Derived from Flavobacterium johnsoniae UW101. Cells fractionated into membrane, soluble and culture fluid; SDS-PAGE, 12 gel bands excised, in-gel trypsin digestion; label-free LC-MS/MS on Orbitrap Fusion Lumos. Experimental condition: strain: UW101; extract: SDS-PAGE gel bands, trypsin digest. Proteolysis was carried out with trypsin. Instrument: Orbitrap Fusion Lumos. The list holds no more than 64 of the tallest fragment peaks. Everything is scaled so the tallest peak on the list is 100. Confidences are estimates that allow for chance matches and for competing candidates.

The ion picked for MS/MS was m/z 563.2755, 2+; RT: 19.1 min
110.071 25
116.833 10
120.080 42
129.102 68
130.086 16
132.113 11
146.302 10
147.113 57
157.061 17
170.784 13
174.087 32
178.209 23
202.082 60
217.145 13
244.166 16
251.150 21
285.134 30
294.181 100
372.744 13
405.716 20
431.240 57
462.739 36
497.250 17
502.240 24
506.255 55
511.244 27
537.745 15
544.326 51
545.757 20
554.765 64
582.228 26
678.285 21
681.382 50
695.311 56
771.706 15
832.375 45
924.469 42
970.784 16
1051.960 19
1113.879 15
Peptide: NSNEHLHFK, confident
Molecular formula: C49H72N16O15
Error: +0.1 ppm
Intensity explained: 78%
From protein: Methyltransferase type 11 (Fjoh_2494, A5FGZ9)
What each peak is:
110.071 25 = imm H
116.833 10 = ?
120.080 42 = imm F
129.102 68 = y1-H2O
130.086 16 = y1-NH3
132.113 11 = ?
146.302 10 = ?
147.113 57 = y1
157.061 17 = ?
170.784 13 = ?
174.087 32 = a2
178.209 23 = ?
202.082 60 = b2
217.145 13 = ?
244.166 16 = ?
251.150 21 = internal-HL
285.134 30 = internal-HF
294.181 100 = y2
372.744 13 = ?
405.716 20 = y6²⁺
431.240 57 = y3
462.739 36 = y7²⁺
497.250 17 = y8-H2O²⁺
502.240 24 = ?
506.255 55 = y8²⁺
511.244 27 = ?
537.745 15 = ?
544.326 51 = y4
545.757 20 = ?
554.765 64 = p-NH3²⁺
582.228 26 = b5
678.285 21 = b6-NH3
681.382 50 = y5
695.311 56 = b6
771.706 15 = ?
832.375 45 = b7
924.469 42 = y7
970.784 16 = ?
1051.960 19 = ?
1113.879 15 = ?